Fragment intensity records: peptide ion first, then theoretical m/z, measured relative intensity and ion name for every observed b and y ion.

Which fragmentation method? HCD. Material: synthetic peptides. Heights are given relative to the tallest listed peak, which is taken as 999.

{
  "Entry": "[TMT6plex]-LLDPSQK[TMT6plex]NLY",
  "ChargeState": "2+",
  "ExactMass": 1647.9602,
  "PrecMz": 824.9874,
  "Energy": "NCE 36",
  "peakList": [[343.2543, 270, "b1"], [456.3383, 150, "b2"], [571.3653, 999, "b3"], [620.8869, 70, "b7²⁺"], [668.4180, 10, "b4"], [677.9084, 180, "b8²⁺"], [734.4504, 90, "b9²⁺"], [755.4501, 30, "b5"], [766.4661, 90, "y4"], [883.5087, 30, "b6"], [894.5247, 40, "y5"], [981.5566, 40, "y6"], [1078.6094, 669, "y7"], [1193.6364, 80, "y8"], [1306.7205, 70, "y9"]]
}

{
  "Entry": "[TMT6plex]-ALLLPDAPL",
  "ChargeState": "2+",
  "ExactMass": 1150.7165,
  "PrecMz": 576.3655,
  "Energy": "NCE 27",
  "peakList": [[229.1547, 999, "y2"], [300.1918, 60, "y3"], [414.2914, 20, "b2"], [512.2715, 70, "y5"], [527.3754, 100, "b3"], [640.4595, 450, "b4"], [852.5392, 180, "b6"], [923.5764, 549, "b7"]]
}

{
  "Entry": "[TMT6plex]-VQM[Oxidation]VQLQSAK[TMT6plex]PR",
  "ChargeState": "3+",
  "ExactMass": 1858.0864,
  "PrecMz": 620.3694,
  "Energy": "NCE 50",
  "peakList": [[175.1190, 210, "y1"], [272.1717, 320, "y2"], [315.2184, 10, "y3²⁺"], [329.2386, 649, "b1"], [350.7370, 50, "y4²⁺"], [394.2530, 30, "y5²⁺"], [457.2972, 999, "b2"], [514.8243, 40, "y7²⁺"], [578.8536, 20, "y8²⁺"], [604.3326, 180, "b3"], [629.4296, 40, "y3"], [700.4667, 70, "y4"], [703.4010, 30, "b4"], [787.4988, 200, "y5"], [831.4596, 20, "b5"], [915.5573, 140, "y6"], [1028.6414, 130, "y7"], [1156.7000, 90, "y8"], [1255.7684, 40, "y9"]]
}

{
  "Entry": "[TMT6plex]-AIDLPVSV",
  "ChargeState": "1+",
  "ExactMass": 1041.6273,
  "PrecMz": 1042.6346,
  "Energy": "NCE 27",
  "peakList": [[301.2073, 130, "b1"], [401.2395, 100, "y4"], [414.2914, 220, "b2"], [514.3235, 20, "y5"], [529.3184, 999, "b3"], [642.4024, 899, "b4"], [739.4551, 50, "b5"], [838.5236, 70, "b6"], [925.5556, 20, "b7"]]
}

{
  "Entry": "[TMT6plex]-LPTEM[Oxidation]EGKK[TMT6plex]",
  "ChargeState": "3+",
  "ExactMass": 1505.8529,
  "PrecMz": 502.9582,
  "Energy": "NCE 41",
  "peakList": [[252.6890, 50, "y2²⁺"], [281.1997, 120, "y3²⁺"], [343.2543, 689, "b1"], [345.7210, 20, "y4²⁺"], [376.2757, 999, "y1"], [419.2387, 30, "y5²⁺"], [440.3070, 40, "b2"], [504.3707, 170, "y2"], [541.3547, 230, "b3"], [561.3922, 370, "y3"], [582.8102, 30, "y8²⁺"], [670.3973, 350, "b4"], [690.4348, 120, "y4"], [817.4327, 20, "b5"]]
}

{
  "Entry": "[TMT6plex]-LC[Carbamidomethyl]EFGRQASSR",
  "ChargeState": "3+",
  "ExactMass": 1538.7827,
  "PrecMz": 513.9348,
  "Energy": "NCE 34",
  "peakList": [[175.1190, 320, "y1"], [262.1510, 40, "y2"], [274.6430, 10, "y5²⁺"], [343.2543, 110, "b1"], [349.1830, 140, "y3"], [352.6935, 30, "y6²⁺"], [381.2043, 30, "y7²⁺"], [420.2201, 210, "y4"], [454.7385, 999, "y8²⁺"], [496.7629, 320, "b6²⁺"], [503.2849, 230, "b2"], [519.2598, 40, "y9²⁺"], [548.2787, 290, "y5"], [560.7922, 80, "b7²⁺"], [596.3107, 120, "b8²⁺"], [599.2751, 190, "y10²⁺"], [632.3275, 559, "b3"], [639.8267, 220, "b9²⁺"], [683.3428, 260, "b10²⁺"], [779.3959, 60, "b4"], [836.4174, 40, "b5"]]
}

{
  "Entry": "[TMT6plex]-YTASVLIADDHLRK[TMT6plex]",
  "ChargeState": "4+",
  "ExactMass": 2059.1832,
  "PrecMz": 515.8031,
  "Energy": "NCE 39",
  "peakList": [[323.2341, 20, "y3²⁺"], [376.2757, 190, "y1"], [391.7635, 579, "y4²⁺"], [393.2336, 90, "b1"], [449.2770, 370, "y5²⁺"], [494.2812, 160, "b2"], [506.7905, 210, "y6²⁺"], [542.3090, 999, "y7²⁺"], [565.3184, 260, "b3"], [598.8511, 959, "y8²⁺"], [652.3503, 659, "b4"], [655.3931, 470, "y9²⁺"], [704.9273, 40, "y10²⁺"], [751.4188, 360, "b5"], [864.5028, 120, "b6"]]
}